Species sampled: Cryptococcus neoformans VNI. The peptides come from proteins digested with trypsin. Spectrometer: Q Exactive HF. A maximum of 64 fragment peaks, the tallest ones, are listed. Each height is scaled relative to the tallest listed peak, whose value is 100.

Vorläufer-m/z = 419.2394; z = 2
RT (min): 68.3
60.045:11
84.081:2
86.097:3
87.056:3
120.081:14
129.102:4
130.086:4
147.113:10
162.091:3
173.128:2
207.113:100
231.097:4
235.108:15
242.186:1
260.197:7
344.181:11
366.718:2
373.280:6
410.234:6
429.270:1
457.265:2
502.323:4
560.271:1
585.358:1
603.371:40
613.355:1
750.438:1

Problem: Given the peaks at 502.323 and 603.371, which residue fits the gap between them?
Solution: Gap of 101.048 observed, consistent with residue mass 101.048 for threonine (T).

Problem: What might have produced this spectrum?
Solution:
#1 SFTELLK	high, 99%

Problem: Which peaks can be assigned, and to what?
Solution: 60.045 [a(1)], 84.081 [immonium K-NH3], 86.097 [immonium L/I], 120.081 [immonium F], 129.102 [y(1)-H2O], 130.086 [y(1)-NH3], 147.113 [y(1)], 207.113 [a(2)], 231.097 [int(TE)], 235.108 [b(2)], 242.186 [y(2)-H2O], 260.197 [y(2)], 344.181 [int(TEL)], 366.718 [y(6)-H2O²⁺], 373.280 [y(3)], 410.234 [precursor-H2O²⁺], 457.265 [int(TELL)], 502.323 [y(4)], 560.271 [b(5)-H2O], 585.358 [y(5)-H2O], 603.371 [y(5)], 750.438 [y(6)]

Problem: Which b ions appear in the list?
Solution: b2.

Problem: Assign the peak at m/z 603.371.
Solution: m/z 603.371 is identified as y(5), representing the last 5 residues (TELLK), charge 1+.

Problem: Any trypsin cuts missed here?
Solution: No missed sites.